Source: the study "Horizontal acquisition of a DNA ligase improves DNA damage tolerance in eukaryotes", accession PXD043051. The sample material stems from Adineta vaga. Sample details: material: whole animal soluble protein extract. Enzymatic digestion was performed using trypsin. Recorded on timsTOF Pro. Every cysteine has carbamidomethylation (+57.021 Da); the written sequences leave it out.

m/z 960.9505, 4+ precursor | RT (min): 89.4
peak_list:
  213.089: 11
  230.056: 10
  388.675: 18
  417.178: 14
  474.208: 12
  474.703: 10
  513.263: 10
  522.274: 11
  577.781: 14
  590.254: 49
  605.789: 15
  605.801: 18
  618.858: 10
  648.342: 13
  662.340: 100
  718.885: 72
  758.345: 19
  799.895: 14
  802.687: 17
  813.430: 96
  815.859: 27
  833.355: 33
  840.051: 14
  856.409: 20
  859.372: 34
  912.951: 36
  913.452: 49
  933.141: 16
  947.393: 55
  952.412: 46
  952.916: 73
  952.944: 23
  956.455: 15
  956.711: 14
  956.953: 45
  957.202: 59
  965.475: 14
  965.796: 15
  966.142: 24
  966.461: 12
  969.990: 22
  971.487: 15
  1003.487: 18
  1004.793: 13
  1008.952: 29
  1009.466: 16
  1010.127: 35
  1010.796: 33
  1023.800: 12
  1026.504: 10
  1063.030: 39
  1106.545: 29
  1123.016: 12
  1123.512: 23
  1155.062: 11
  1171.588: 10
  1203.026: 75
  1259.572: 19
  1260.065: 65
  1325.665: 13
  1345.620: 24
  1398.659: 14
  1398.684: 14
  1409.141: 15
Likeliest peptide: IMRPTDVPDQGLLCDLLWSDPDKEVNGWGENDR
Confidence in the match: 99%
Mods: only the fixed ones | Formula: C165H254N46O56S2 | Theoretical neutral mass: 3839.7883 Da | Backbone bonds with an ion: 16 of 32 | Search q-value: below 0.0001 | Neutral mass: 3839.773 Da | Residues whose order the peaks leave open: I1-V7, P8-D9, Q10-G11, P21-V25, G29-R33
Peak annotations:
| m/z | ion |
|---|---|
| 590.254 | y5 |
| 388.675 | y6 2+ |
| 833.355 | y7 |
| 417.178 | y7 2+ |
| 947.393 | y8 |
| 474.208 | y8 2+ |
| 758.345 | y13 2+ |
| 815.859 | y14 2+ |
| 859.372 | y15 2+ |
| 952.412 | y16 2+ |
| 1008.952 | y17 2+ |
| 1123.016 | y19 2+ |
| 1203.026 | y20 2+ |
| 1259.572 | y21 2+ |
| 840.051 | y21 3+ |
| 1010.127 | y26 3+ |
| 813.430 | b7 |
| 513.263 | b9 2+ |
| 605.801 | b11 2+ |
| 662.340 | b12 2+ |
| 718.885 | b13 2+ |
| 856.409 | b15 2+ |
| 912.951 | b16 2+ |
| 965.475 | b25 3+ |
| 1003.487 | b26 3+ |
| 1155.062 | b20-NH3 2+ |
| 956.455 | p-H2O 4+ |
| 956.711 | p-NH3 4+ |
| 213.089 | PD internal |
| 913.452 | b16 2+ isotope |
| 952.916 | y16 2+ isotope |
| 956.953 | p-NH3 4+ isotope |
| 957.202 | p-NH3 4+ 2nd isotope |
| 1123.512 | y19 2+ isotope |